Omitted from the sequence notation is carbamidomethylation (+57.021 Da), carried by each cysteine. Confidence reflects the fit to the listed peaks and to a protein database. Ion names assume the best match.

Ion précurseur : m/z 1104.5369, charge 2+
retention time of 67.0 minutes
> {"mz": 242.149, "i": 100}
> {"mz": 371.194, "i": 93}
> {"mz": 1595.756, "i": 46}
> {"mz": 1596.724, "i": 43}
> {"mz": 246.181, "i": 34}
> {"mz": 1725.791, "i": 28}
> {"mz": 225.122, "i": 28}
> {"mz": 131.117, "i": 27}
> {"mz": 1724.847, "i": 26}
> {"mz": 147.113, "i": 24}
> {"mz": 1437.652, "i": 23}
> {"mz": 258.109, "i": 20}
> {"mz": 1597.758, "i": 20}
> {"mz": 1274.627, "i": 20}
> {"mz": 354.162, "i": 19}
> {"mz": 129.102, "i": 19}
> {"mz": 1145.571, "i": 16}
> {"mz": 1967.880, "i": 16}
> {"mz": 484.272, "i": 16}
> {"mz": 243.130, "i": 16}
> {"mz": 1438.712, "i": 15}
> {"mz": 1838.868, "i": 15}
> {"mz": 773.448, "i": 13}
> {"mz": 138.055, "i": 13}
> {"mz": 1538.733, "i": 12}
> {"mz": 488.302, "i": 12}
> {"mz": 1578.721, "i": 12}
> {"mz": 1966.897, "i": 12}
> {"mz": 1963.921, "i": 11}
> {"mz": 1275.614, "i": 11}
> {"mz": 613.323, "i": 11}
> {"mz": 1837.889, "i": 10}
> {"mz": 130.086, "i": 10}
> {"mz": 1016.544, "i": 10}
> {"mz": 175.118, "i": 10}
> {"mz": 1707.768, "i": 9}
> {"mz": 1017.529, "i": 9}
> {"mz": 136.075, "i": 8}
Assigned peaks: y1 +K 147.113, y2 +V 246.181, y4 +LE 488.302, y6 +RE 773.448, y8 +NE 1016.544, y9 +E 1145.571, y10 +E 1274.627, y12 +TY 1538.733, y13 +G 1595.756, y15 +LE 1837.889, y16 +E 1966.897, b2 +LQ 242.149, b3 +E 371.194, b4 +L 484.272, b5 +E 613.323, y1-H2O 129.102, y1-NH3 130.086, y13-NH3 1578.721, y14-NH3 1707.768, b2-NH3 225.122, b3-NH3 354.162, int. QE 258.109, immonium Y 136.075
Assignment: LQELEGTYEENERELEVK - very high, 99%
Monoisotopic mass: 2207.0594 Da | Precursor mass error: -0.1 ppm | Taxon: Rattus norvegicus | Measured neutral mass: 2207.059 Da | Order taken from the database: L1-Q2, T7-Y8, N11-E12, R13-E14, L15-E16

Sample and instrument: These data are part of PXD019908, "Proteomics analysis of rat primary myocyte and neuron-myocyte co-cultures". Sample from Rattus norvegicus. Digested with trypsin. Instrument of acquisition: Q Exactive.